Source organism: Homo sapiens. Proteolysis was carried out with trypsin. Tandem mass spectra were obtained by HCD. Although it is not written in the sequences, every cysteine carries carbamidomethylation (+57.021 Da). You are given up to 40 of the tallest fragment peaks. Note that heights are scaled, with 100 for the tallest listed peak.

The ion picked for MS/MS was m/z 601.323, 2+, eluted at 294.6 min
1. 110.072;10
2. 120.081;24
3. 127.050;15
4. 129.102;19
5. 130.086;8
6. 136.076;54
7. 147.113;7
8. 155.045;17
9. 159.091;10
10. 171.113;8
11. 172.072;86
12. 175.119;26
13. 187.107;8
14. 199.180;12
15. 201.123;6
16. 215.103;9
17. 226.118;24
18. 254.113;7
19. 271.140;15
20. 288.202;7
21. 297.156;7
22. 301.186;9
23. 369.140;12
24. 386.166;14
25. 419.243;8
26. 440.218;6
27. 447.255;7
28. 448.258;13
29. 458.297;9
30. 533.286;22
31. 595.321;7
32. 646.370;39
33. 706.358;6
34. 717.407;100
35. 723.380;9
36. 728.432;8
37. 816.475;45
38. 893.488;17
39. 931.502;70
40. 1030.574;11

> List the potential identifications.
GNVDVALNMLR - 99%

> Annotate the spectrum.
155.045 [b2-NH3+] | 171.113 [int VA] | 172.072 [b2+] | 175.119 [y1+] | 187.107 [int VD-CO] | 215.103 [int VD] | 254.113 [b3-NH3+] | 271.140 [b3+] | 288.202 [y2+] | 369.140 [b4-NH3+] | 386.166 [b4+] | 419.243 [y3+] | 533.286 [y4+] | 646.370 [y5+] | 717.407 [y6+] | 816.475 [y7+] | 931.502 [y8+] | 1030.574 [y9+]

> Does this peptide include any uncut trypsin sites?
No site was missed.

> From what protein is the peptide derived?
Tetratricopeptide repeat protein 21A (TTC21A, Q8NDW8), residues 674 to 684.